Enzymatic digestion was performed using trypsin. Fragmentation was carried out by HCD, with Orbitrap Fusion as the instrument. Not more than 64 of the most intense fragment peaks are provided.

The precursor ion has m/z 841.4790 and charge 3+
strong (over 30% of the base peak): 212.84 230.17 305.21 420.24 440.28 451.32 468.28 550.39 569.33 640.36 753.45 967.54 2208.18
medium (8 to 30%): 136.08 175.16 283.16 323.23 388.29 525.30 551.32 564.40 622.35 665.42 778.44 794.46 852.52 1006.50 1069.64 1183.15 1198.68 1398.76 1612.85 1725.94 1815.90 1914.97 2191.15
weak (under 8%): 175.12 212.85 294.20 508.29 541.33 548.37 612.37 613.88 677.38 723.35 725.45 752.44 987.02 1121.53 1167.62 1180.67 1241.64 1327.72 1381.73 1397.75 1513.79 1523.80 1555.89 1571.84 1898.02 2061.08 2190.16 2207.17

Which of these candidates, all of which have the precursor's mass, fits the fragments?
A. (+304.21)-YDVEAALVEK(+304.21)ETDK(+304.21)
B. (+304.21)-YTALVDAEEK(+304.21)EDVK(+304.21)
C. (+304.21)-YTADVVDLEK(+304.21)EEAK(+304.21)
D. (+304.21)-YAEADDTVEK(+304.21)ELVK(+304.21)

Which one? B, (+304.21)-YTALVDAEEK(+304.21)EDVK(+304.21). For the b and y ions, the match counts are 2 for A, 15 for B, 4 for C and 4 for D.

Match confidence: secure, 99%
Peak assignments: 136.08 [immonium Y]; 305.21 [whole tag]; 440.28 [a1]; 451.32 [y1]; 468.28 [b1]; 541.33 [a2]; 550.39 [y2]; 551.32 [b2-H2O]; 569.33 [b2]; 612.37 [a3]; 613.88 [y5++]; 622.35 [b3-H2O]; 640.36 [b3]; 665.42 [y3]; 677.38 [int K(+304.21)ED]; 725.45 [a4]; 753.45 [b4]; 778.44 [y8++]; 794.46 [y4]; 852.52 [b5]; 967.54 [b6]; 987.02 [b12++]; 1167.62 [b8]; 1555.89 [y8]